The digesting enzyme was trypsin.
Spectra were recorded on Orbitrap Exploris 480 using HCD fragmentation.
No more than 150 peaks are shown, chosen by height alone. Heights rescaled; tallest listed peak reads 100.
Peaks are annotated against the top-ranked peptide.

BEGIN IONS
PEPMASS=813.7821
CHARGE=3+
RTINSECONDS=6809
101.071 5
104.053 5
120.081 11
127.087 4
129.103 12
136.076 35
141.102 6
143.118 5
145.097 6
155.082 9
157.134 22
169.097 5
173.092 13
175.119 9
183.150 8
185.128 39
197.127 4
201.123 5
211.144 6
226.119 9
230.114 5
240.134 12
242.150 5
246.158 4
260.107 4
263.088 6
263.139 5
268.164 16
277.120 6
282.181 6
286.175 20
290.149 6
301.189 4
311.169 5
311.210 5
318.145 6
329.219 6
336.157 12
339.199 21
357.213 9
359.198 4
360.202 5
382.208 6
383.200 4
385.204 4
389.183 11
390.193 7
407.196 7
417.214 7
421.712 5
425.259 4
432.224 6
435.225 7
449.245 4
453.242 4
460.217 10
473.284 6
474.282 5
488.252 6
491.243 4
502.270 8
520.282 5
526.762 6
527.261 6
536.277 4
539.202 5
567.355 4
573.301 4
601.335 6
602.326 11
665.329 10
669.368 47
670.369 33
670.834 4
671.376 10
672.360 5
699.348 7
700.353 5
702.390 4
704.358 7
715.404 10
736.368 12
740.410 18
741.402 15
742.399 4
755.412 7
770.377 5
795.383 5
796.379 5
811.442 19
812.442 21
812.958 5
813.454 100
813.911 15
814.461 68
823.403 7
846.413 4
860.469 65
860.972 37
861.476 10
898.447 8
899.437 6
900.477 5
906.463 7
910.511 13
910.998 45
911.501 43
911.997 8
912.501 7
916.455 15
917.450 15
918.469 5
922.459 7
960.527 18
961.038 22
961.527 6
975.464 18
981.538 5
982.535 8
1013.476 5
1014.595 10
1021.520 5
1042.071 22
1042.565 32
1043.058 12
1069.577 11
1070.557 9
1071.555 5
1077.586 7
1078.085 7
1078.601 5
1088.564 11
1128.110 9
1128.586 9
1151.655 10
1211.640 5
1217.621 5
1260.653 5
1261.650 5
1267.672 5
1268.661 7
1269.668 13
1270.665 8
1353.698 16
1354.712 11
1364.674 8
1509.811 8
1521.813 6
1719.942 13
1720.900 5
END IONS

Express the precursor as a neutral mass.
2438.324 Da, obtained as 3 × (m/z − 1.00728).

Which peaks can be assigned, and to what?
175.119: y_1; 473.284: y_4; 602.326: y_5; 715.404: y_6; 1014.595: y_9; 1151.655: y_10; 1353.698: y_12; 1509.811: y_14; 755.412: y_14^2+; 1719.942: y_16; 860.469: y_16^2+; 910.998: y_17^2+; 960.527: y_18^2+; 1042.071: y_19^2+; 1077.586: y_20^2+; 1128.110: y_21^2+; 185.128: b_2; 286.175: b_3; 357.213: b_4; 520.282: b_5; 268.164: b_3-18; 339.199: b_4-18; 502.270: b_5-18; 601.335: b_6-18; 702.390: b_7-18; 704.358: b_14-18^2+; 910.511: b_18-18^2+; 157.134: a_2; 329.219: a_4; 145.097: internal AT-28; 155.082: internal AT-18; 173.092: internal AT; 183.150: internal PL-28; 201.123: internal VT; 211.144: internal PL; 263.139: internal YV; 318.145: internal TAY-18; 336.157: internal TAY; 435.225: internal TAYV; 136.076: imm. Y; 860.972: y_16^2+ isotope; 861.476: y_16^2+ 2nd isotope; 911.501: y_17^2+ isotope; 911.997: y_17^2+ 2nd isotope; 912.501: y_17^2+ 3rd isotope; 1042.565: y_19^2+ isotope; 1043.058: y_19^2+ 2nd isotope; 1078.085: y_20^2+ isotope; 1354.712: y_12 isotope

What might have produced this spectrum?
1) IATAYVTPLGVSDHSIVIEALNR (0.99)
Another precursor seems to contribute: AGTPQYVQAPIAAPGYAAPAAAAASAVAAPAAAPSR (4+, m/z 812.67): 230.114: b_3; 669.368: y_7; 740.410: y_8; 811.442: y_9; 916.455: b_9; 1268.661: b_13